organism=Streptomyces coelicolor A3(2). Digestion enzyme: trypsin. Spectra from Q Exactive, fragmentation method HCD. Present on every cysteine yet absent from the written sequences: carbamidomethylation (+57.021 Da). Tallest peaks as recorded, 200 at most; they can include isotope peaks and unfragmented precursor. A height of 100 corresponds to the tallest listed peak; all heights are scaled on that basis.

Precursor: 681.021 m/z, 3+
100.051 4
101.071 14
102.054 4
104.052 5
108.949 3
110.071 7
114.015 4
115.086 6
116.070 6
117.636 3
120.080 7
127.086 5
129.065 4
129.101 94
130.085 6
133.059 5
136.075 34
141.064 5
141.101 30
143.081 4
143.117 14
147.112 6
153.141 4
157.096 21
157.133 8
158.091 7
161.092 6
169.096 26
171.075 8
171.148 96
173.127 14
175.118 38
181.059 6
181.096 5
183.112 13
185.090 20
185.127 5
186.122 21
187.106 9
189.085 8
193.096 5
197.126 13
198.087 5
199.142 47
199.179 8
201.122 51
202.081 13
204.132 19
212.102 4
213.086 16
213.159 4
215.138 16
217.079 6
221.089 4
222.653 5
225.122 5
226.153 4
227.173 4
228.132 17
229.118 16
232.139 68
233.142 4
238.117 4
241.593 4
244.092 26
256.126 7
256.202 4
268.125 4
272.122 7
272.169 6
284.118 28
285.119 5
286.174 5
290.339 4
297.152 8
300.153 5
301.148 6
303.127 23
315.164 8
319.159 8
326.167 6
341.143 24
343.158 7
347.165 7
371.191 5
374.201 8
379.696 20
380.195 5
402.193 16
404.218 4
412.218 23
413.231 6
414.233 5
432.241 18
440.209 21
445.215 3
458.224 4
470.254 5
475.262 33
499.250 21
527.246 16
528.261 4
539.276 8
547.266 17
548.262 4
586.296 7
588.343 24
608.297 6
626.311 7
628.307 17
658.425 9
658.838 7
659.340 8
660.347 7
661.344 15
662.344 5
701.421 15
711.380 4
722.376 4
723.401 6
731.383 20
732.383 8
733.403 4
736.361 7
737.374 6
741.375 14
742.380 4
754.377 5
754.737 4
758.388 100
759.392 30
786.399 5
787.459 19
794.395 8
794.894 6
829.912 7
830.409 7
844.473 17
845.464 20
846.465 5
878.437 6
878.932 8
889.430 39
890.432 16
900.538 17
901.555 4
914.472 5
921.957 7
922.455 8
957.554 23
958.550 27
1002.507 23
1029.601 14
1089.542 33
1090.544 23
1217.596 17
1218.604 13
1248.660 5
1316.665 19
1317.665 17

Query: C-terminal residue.
It is arginine (R).

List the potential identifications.
VVSPADGVVQSIMPWKDGR - 0.99

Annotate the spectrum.
101.071 [imm. Q], 104.052 [imm. M], 158.091 [y_1-NH3], 171.148 [a_2], 175.118 [y_1], 199.142 [b_2], 232.139 [y_2], 233.142 [y_2 iso1], 238.117 [int. SPA-H2O], 244.092 [int. ADG], 256.126 [int. SPA], 272.122 [int. DGV], 286.174 [b_3], 297.152 [int. VQS-H2O], 301.148 [int. KDG], 315.164 [int. VQS], 341.143 [int. PADG], 343.158 [int. ADGV], 347.165 [y_3], 371.191 [y_6-NH3²⁺], 379.696 [y_6²⁺], 380.195 [y_6²⁺ iso1], 414.233 [int. VVQS], 440.209 [int. PADGV], 445.215 [y_7²⁺], 475.262 [y_4], 528.261 [int. IMPW], 539.276 [int. PADGVV], 608.297 [b_7-H2O], 626.311 [b_7], 658.838 [y_11²⁺], 659.340 [y_11²⁺ iso1], 661.344 [y_5], 662.344 [y_5 iso1], 758.388 [y_6], 759.392 [y_6 iso1], 794.395 [y_14²⁺], 794.894 [y_14²⁺ iso1], 829.912 [y_15²⁺], 830.409 [y_15²⁺ iso1], 878.437 [y_16²⁺], 878.932 [y_16²⁺ iso1], 889.430 [y_7], 890.432 [y_7 iso1], 921.957 [y_17²⁺], 922.455 [y_17²⁺ iso1], 1002.507 [y_8], 1089.542 [y_9], 1090.544 [y_9 iso1], 1217.596 [y_10], 1218.604 [y_10 iso1], 1316.665 [y_11], 1317.665 [y_11 iso1]

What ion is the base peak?
The signal at m/z 758.388 corresponds to y_6, namely the last 6 residues (PWKDGR), charge 1+.

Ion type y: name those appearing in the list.
y1, y2, y3, y4, y5, y6, y7, y8, y9, y10, y11, y14, y15, y16 and y17.